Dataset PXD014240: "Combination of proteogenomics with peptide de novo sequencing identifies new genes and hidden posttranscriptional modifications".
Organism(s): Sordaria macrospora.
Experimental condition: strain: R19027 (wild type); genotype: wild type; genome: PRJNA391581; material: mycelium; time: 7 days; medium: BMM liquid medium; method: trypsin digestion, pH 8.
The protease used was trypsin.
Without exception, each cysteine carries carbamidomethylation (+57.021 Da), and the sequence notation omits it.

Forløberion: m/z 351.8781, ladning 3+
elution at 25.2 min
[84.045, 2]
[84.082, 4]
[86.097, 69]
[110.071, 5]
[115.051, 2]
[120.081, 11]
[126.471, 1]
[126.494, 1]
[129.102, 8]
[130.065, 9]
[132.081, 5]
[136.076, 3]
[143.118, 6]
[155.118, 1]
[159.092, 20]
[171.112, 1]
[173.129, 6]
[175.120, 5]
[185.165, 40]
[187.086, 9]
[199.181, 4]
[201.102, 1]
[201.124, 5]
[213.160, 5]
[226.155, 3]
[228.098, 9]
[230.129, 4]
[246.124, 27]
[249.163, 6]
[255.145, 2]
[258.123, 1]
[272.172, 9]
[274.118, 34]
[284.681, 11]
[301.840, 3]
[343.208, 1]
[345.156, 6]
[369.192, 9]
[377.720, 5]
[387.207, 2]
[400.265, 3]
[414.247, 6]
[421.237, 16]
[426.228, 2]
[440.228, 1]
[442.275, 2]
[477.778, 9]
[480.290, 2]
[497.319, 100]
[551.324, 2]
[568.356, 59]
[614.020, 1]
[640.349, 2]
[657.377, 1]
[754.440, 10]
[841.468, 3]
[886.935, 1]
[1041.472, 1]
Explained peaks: y1 at 175.120, y2 at 272.172, y3 at 400.265, y4 at 497.319, y4++ at 249.163, y5 at 568.356, y5++ at 284.681, y6 at 754.440, y6++ at 377.720, y7 at 841.468, y7++ at 421.237, y8++ at 477.778, b2 at 213.160, y2-NH3 at 255.145, y4-NH3 at 480.290, y5-NH3 at 551.324, a2 at 185.165, internal-LS-CO at 173.129, internal-LS at 201.124, internal-PK at 226.155, internal-WA-CO at 230.129, internal-SW-CO at 246.124, internal-WA at 258.123, internal-SW at 274.118, internal-SWA at 345.156, K-NH3 immonium at 84.082, L/I immonium at 86.097, W immonium at 159.092
Peptide matches:
1) VLSWAPKPR, confident
Chemical formula: C50H80N14O11
Theoretical neutral mass: 1052.6131 Da
Backbone bonds with an ion: 8 of 8
Taxon: Sordaria macrospora